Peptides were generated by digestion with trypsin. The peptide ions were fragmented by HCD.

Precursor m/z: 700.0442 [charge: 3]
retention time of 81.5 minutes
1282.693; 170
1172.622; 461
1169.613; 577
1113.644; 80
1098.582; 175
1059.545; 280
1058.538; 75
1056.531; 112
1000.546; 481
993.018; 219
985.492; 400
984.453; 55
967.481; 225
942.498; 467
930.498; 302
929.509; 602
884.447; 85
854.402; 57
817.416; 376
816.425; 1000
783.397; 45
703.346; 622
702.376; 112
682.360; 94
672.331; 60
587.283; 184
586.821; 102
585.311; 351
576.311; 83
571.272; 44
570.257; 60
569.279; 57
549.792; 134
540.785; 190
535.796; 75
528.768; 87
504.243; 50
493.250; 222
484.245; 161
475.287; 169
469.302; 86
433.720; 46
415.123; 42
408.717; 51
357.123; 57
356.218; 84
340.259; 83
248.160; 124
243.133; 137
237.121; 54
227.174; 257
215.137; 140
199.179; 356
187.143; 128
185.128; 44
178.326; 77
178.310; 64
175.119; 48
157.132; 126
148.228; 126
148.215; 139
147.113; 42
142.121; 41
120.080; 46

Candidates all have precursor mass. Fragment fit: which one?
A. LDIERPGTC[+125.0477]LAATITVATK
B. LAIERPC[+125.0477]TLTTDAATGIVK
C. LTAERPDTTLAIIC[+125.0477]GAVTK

C - LTAERPDTTLAIIC[+125.0477]GAVTK.

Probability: 0.99
Labelled peaks: 147.113: y1; 157.132: LA-CO internal; 185.128: LA internal; 187.143: a2; 199.179: II-CO internal; 215.137: b2; 227.174: II internal; 248.160: y2; 357.123: C[+125.0477]GA internal; 408.717: y7^2; 433.720: b8-H2O^2; 475.287: y5; 484.245: b9-H2O^2; 493.250: b9^2; 540.785: b10-H2O^2; 549.792: b10^2; 585.311: b11^2; 703.346: y6; 783.397: b7; 816.425: y7; 884.447: b8; 929.509: y8; 942.498: y17^2; 967.481: b9-H2O; 985.492: b9; 993.018: y18^2; 1000.546: y9; 1098.582: b10; 1169.613: b11; 1282.693: b12